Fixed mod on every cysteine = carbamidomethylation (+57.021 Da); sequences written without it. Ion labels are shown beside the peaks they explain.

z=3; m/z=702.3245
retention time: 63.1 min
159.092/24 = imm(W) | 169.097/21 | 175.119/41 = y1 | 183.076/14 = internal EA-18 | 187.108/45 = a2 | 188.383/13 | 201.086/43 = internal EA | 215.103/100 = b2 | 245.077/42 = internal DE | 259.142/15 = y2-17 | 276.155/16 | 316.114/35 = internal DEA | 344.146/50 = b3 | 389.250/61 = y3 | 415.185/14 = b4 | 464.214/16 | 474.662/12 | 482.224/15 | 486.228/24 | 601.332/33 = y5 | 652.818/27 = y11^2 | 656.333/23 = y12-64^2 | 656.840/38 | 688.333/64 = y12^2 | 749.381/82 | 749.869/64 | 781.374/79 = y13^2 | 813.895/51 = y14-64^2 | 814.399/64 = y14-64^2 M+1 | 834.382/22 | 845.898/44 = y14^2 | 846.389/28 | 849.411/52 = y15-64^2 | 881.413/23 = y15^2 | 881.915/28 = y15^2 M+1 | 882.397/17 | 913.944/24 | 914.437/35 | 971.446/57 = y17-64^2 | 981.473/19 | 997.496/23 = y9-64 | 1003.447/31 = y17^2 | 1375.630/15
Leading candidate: VDEAEWASRPM[Oxidation]DTPDLTR [0.98]
Modifications: oxidation on M11
Intensity explained: 70%
From protein: Phosphogluconate dehydratase (edd1, Q1LB15)
Position in protein: 651-668
Measured neutral mass: 2103.952 Da
Order not shown by the fragments: S8-T13, P14-D15, L16-T17

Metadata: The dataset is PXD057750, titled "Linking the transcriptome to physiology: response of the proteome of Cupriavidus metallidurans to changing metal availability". The sample originates from Cupriavidus metallidurans CH34. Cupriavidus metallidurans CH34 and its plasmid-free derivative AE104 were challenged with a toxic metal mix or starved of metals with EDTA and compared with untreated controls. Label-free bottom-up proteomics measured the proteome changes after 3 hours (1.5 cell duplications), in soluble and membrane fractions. Conditions of this sample: medium: Tris-buffered mineral salt medium with sodium gluconate. Digest: trypsin. The instrument in this experiment was Orbitrap Exploris 480; ions were fragmented by HCD.